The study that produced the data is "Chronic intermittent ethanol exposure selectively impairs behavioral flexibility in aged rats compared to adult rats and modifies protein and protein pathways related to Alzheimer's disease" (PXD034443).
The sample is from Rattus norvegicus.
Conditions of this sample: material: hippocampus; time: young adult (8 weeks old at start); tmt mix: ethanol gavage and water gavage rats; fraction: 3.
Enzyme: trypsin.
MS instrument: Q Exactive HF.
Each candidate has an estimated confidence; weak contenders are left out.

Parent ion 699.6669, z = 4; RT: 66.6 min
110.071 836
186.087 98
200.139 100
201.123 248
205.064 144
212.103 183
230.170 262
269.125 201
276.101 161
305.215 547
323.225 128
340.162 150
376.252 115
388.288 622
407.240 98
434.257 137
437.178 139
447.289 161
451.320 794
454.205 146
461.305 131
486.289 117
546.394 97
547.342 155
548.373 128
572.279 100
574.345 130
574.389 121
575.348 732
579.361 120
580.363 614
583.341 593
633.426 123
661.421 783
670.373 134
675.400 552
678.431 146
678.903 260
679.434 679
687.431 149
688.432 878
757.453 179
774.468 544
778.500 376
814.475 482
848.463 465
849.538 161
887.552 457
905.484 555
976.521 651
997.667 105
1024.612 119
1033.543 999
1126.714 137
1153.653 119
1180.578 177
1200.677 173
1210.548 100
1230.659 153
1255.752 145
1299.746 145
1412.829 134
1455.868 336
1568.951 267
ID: DLK[+304.2071]PNGANILVTEENK[+304.2071]K[+304.2071] [0.99]
Mods: a TMTpro tag on K3, a TMTpro tag on K16 and a TMTpro tag on K17 | Elemental formula: C105[13C]21H214N26[15N]6O37 | Monoisotopic mass: 2794.6374 Da | Precursor error: +0.4 ppm | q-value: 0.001 | Neutral mass: 2794.638 Da | Residues whose order the peaks leave open: D1-K3, P4-I9, N15-K16
Peak identities: [(201.123, "a2"), (305.215, "cleaved tag"), (451.320, "y1"), (633.426, "a3"), (661.421, "b3"), (678.903, "y6++"), (997.667, "y3"), (1126.714, "y4"), (1255.752, "y5"), (1455.868, "y7"), (1568.951, "y8")]